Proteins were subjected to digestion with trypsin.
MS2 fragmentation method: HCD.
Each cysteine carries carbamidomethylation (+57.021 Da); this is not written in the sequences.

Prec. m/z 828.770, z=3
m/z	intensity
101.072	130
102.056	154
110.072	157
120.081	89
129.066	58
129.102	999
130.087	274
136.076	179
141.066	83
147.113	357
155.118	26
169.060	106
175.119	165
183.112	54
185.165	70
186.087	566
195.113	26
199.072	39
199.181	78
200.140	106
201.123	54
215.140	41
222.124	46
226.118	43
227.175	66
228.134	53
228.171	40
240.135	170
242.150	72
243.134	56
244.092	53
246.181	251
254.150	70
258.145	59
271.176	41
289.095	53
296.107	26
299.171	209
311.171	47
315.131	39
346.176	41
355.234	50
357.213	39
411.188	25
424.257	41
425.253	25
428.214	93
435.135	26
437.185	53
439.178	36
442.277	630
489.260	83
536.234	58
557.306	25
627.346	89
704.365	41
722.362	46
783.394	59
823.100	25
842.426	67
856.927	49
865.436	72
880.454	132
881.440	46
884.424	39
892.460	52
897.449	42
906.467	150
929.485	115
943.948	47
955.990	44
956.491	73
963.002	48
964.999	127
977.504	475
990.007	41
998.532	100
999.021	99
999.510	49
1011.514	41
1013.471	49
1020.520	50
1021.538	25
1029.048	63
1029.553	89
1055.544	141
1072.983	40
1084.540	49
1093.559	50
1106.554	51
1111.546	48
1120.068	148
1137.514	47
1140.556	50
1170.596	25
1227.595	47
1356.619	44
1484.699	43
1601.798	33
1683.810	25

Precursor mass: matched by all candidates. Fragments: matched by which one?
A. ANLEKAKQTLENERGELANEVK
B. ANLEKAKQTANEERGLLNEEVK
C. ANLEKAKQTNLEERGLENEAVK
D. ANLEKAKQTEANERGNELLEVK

Answer: A
Per candidate, the matched b and y ions number 18 for A, 14 for B, 15 for C and 16 for D.

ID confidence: near certain
Peak identities: 147.11 -> y1+; 246.18 -> y2+; 489.26 -> y4+; 1601.80 -> y14+; 865.44 -> y15++; 929.49 -> y16++; 965.00 -> y17++; 1029.05 -> y18++; 1093.56 -> y19++; 186.09 -> b2+; 299.17 -> b3+; 428.21 -> b4+; 627.35 -> b6+; 906.47 -> b16++; 963.00 -> b17++; 998.53 -> b18++; 1055.54 -> b19++; 1120.07 -> b20++; 129.10 -> y1-H2O+; 130.09 -> y1-NH3+; 228.17 -> y2-H2O+; 357.21 -> y3-H2O+; 842.43 -> y8-NH3+; 856.93 -> y15-NH3++; 955.99 -> y17-H2O++; 956.49 -> y17-NH3++; 1020.52 -> y18-NH3++; 169.06 -> b2-NH3+; 411.19 -> b4-NH3+; 897.45 -> b16-H2O++; 990.01 -> b18-NH3++; 1111.55 -> b20-NH3++; 271.18 -> a3+; 823.10 -> p-NH3+++; 315.13 -> int(ANE); 101.07 -> immonium Q; 102.06 -> immonium E; 1029.55 -> y18++ isotope